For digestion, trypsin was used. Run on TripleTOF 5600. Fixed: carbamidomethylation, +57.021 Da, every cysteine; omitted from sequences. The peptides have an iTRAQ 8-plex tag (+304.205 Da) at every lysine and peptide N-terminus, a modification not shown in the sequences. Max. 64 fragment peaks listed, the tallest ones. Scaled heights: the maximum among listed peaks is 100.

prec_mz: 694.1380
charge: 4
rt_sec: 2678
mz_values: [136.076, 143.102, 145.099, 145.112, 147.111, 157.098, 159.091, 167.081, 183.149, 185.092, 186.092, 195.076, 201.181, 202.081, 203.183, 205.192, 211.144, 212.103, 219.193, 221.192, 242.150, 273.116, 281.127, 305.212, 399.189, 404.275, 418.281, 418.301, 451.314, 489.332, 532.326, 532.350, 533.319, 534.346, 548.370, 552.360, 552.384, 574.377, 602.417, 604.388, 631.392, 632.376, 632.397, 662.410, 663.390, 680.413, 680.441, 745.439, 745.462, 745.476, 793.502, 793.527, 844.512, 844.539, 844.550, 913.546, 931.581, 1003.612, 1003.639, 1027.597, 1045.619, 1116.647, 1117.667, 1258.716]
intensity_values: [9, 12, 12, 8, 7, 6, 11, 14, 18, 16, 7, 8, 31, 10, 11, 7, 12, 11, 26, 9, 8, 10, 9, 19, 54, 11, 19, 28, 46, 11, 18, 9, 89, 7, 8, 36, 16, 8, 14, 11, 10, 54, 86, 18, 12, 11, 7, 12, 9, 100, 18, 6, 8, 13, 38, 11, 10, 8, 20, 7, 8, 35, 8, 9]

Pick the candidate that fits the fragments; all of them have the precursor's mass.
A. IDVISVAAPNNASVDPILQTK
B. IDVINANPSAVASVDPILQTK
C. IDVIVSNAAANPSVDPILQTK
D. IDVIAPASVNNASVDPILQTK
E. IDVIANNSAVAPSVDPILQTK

Candidate C. Matched b and y ions stand at 11 for A, 9 for B, 14 for C, 10 for D and 9 for E.

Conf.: 99%
Fragment annotation:
  451.314 y1
  552.360 y2
  680.413 y3
  793.502 y4
  1003.639 y6
  418.301 b1
  533.319 b2
  632.397 b3
  745.476 b4
  844.539 b5
  931.581 b6
  1045.619 b7
  1116.647 b8
  1258.716 b10
  534.346 y2-H2O
  662.410 y3-H2O
  663.390 y3-NH3
  913.546 b6-H2O
  1027.597 b7-H2O
  604.388 a3
  167.081 int. PS-H2O
  183.149 int. PI-CO
  185.092 int. PS
  202.081 int. SN
  211.144 int. PI
  212.103 int. NP
  242.150 int. LQ
  273.116 int. SNA
  305.212 tag ion